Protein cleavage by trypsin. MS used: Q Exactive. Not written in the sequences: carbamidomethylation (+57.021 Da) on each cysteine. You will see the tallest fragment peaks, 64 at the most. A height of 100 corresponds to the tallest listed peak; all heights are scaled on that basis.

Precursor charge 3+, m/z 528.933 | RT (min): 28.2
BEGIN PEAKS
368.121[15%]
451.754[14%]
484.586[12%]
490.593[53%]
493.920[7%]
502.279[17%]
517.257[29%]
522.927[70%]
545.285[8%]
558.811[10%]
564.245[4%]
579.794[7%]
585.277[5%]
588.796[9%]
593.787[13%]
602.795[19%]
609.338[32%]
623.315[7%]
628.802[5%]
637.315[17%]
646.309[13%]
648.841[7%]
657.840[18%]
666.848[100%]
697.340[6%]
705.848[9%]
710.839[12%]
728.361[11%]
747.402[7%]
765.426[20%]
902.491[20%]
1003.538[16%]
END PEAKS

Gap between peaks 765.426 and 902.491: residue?
Gap 137.065: histidine (H), residue mass 137.059.

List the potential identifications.
1) DHDTLTHLRDSFK (confident, 99%)

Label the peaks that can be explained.
368.12 b3 | 451.75 y7++ | 490.59 y12+++ | 502.28 y8++ | 522.93 p-H2O+++ | 545.29 b9++ | 558.81 y9++ | 564.25 b5-H2O | 593.79 b10-H2O++ | 602.80 b10++ | 609.34 y10++ | 637.32 b11-H2O++ | 646.31 b11++ | 657.84 y11-H2O++ | 666.85 y11++ | 710.84 b12-H2O++ | 747.40 y6-H2O | 765.43 y6 | 902.49 y7 | 1003.54 y8